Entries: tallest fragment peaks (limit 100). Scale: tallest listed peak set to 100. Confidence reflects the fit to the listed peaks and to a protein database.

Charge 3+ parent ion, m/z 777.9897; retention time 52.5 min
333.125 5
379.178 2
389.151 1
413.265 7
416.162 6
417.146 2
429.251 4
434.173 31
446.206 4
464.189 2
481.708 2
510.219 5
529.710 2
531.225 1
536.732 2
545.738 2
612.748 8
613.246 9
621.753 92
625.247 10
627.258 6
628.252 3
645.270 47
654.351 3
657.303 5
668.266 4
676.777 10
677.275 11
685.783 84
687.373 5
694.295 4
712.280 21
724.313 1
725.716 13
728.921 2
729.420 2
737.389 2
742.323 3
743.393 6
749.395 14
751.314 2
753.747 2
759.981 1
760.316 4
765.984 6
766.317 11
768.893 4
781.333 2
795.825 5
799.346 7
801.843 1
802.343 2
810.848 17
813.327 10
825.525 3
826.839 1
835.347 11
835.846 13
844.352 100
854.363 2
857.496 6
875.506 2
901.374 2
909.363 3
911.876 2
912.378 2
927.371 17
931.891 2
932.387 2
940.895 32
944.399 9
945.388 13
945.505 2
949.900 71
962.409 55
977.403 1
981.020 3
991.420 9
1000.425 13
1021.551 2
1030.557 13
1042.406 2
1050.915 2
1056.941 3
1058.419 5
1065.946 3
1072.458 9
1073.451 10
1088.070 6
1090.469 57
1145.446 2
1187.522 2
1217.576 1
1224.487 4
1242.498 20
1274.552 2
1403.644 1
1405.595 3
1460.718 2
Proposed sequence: NSMTPNPGYQPSMNTSDMM[Oxidation]GR
How sure: 90%
Lower-ranked matches: NSMTPNPGYQPSMNTSDM[Oxidation]MGR (prob. 10%)
Mods: oxidation on M19
Formula: C92H146N28O35S4
Calculated monoisotopic mass: 2330.9388 Da
Backbone bonds with an ion: 17 of 20
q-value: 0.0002
Species: Mus musculus
Observed mass: 2330.947 Da
Assignments under the best match:
m/z 379.178: y3
m/z 510.219: y4
m/z 625.247: y5
m/z 712.280: y6
m/z 813.327: y7
m/z 927.371: y8
m/z 464.189: y8++
m/z 1058.419: y9
m/z 529.710: y9++
m/z 1145.446: y10
m/z 1242.498: y11
m/z 621.753: y11++
m/z 685.783: y12++
m/z 795.825: y14++
m/z 844.352: y15++
m/z 901.374: y16++
m/z 949.900: y17++
m/z 1000.425: y18++
m/z 1065.946: y19++
m/z 333.125: b3
m/z 434.173: b4
m/z 531.225: b5
m/z 645.270: b6
m/z 742.323: b7
m/z 799.346: b8
m/z 962.409: b9
m/z 1090.469: b10
m/z 1187.522: b11
m/z 1274.552: b12
m/z 1405.595: b13
m/z 909.363: y8-H2O
m/z 1224.487: y11-H2O
m/z 612.748: y11-H2O++
m/z 613.246: y11-NH3++
m/z 676.777: y12-H2O++
m/z 677.275: y12-NH3++
m/z 835.347: y15-H2O++
m/z 835.846: y15-NH3++
m/z 940.895: y17-H2O++
m/z 991.420: y18-H2O++
m/z 1056.941: y19-H2O++
m/z 416.162: b4-H2O
m/z 417.146: b4-NH3
m/z 627.258: b6-H2O
m/z 724.313: b7-H2O
m/z 781.333: b8-H2O
m/z 944.399: b9-H2O
m/z 945.388: b9-NH3
m/z 1072.458: b10-H2O
m/z 1073.451: b10-NH3
m/z 446.206: int. PGYQ
m/z 657.303: int. PNPGYQ

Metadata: This one is from Mus musculus. Sample conditions: strain: mouse embryonic stem cells; material: nuclear extract; treatment: DSSO cross-linking; extract: anti-ARID1A immunoprecipitation, high-pH reversed-phase fractionated. Digestion enzyme: trypsin. Instrument and fragmentation method: Orbitrap Fusion Lumos, CID.